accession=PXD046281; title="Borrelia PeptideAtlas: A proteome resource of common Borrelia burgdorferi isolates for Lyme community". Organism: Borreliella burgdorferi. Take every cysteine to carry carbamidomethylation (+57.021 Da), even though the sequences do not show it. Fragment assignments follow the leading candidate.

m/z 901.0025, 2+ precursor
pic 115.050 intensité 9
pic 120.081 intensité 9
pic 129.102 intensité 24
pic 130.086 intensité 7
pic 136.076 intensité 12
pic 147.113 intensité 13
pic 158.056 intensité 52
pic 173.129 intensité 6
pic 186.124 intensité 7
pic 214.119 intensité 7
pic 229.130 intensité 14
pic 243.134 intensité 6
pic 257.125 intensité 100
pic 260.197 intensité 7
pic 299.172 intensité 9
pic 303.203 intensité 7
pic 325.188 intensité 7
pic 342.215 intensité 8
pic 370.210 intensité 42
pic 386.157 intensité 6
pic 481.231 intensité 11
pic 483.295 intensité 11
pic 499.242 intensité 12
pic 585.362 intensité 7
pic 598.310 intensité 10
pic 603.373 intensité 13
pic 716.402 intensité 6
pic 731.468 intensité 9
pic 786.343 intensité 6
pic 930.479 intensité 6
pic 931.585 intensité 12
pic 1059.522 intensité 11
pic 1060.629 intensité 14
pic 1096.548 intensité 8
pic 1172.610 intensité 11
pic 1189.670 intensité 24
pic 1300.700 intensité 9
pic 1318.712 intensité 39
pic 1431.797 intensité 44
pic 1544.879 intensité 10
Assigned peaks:
129.102 → y1-H2O
130.086 → y1-NH3
147.113 → y1
243.134 → internal-LE
260.197 → y2
585.362 → y5-H2O
603.373 → y5
716.402 → y12^2+
731.468 → y6
931.585 → y8
1060.629 → y9
1189.670 → y10
1300.700 → y11-H2O
1318.712 → y11
1431.797 → y12
1544.879 → y13
Top hit: (ac)-N(deam)VILEEESLKTELLK (90%)
Monoisotopic mass: 1799.9768 Da
Precursor error: +7.6 ppm
Matched intensity: 39%
Bonds covered: 10 of 14
Order not fixed by the main ion series: N1-V2, S8-L9, T11-L13